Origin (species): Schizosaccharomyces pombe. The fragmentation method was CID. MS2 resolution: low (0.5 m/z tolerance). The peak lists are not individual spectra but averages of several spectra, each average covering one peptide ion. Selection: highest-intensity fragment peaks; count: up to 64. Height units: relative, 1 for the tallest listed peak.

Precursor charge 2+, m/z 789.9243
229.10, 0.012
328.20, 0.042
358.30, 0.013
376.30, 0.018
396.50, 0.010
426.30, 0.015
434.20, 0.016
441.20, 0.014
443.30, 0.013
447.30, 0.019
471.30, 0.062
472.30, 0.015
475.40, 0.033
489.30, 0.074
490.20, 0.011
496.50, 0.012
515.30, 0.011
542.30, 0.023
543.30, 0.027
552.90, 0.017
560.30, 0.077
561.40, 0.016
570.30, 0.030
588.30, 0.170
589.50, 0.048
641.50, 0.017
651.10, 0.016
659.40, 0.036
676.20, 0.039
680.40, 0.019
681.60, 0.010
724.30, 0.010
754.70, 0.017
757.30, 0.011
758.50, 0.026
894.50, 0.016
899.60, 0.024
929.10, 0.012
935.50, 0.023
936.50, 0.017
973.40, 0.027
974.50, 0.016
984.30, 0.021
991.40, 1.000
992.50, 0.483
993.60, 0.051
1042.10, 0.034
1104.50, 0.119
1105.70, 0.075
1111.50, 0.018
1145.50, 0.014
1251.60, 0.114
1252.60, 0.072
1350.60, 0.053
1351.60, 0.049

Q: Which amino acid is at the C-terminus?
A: K (lysine).

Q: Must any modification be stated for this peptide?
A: No modification to report.

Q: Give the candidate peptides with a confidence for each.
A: VEVFLPVDFVTADK, 99%

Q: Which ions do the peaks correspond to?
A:
991.40 → y9
1104.50 → y10
1251.60 → y11
1350.60 → y12
328.20 → b3
475.40 → b4
588.30 → b5
899.60 → b8
973.40 → y9-H2O
570.30 → b5-H2O
560.30 → a5
992.50 → y9 iso1
1105.70 → y10 iso1
1252.60 → y11 iso1
1351.60 → y12 iso1

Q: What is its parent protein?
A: Phosphoglycerate kinase (pgk1, O60101), residues 275 to 288.

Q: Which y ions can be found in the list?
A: y9, y10, y11 and y12.

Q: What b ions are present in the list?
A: b3, b4, b5 and b8.

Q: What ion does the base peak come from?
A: Ion: y9. m/z: 991.40. Corresponds to the last 9 residues (PVDFVTADK), charge 1+.